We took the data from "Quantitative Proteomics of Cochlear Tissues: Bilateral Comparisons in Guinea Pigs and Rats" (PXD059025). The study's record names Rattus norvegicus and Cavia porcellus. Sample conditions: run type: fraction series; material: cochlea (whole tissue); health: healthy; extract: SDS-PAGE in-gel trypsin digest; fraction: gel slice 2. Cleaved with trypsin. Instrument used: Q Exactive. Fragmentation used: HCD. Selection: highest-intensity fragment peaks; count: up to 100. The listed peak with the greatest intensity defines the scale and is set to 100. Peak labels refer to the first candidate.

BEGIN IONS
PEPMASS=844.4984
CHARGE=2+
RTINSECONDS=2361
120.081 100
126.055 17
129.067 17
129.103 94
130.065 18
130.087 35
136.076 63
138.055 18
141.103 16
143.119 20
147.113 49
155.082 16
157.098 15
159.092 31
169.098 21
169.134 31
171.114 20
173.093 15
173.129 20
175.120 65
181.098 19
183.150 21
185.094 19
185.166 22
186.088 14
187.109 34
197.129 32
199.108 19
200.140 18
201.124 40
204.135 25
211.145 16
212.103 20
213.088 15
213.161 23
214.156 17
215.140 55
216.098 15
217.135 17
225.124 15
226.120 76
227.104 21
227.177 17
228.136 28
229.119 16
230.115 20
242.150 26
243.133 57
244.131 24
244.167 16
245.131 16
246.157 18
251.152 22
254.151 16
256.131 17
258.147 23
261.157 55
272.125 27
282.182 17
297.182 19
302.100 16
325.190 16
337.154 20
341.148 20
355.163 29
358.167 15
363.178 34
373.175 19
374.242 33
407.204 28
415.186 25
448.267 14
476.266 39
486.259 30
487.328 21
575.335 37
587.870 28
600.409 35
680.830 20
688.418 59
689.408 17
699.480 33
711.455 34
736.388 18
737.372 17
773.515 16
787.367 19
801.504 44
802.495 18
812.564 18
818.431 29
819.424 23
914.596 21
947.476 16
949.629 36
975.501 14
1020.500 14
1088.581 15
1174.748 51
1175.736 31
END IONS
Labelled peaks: y1 +K at 147.11, y2 +G at 204.14, y3 +G at 261.16, y4 +L at 374.24, y5 +L at 487.33, y6 +L at 600.41, y7 +V at 699.48, y8 +L at 812.56, y9 +H at 949.63, y11 +PQ at 1174.75, y11²⁺ at 587.87, b2 +IE at 243.13, b3 +D at 358.17, b4 +G at 415.19, b10 at 1088.58, y1-H2O at 129.10, y1-NH3 at 130.09, y2-NH3 at 187.11, y3-NH3 at 244.13, b2-H2O at 225.12, b9-H2O²⁺ at 486.26, a2 at 215.14, LGG internal at 228.14, GVP internal at 254.15, DGV internal at 272.13, EDG internal at 302.10, VPQ internal at 325.19, PQH internal at 363.18, PQHL internal at 476.27, PQHLV internal at 575.34, PQHLVL internal at 688.42
Top candidate: IEDGVPQHLVLLLGGK
Reliability: secure, 99%
Precursor mass error: +9.1 ppm; Explained intensity: 39%; Bond coverage: 13 of 15; Protein: Collagen type VI alpha 3 chain (COL6A3, A0A286XZP1); Residues: 896-911; Taxon: Cavia porcellus; Measured neutral mass: 1686.982 Da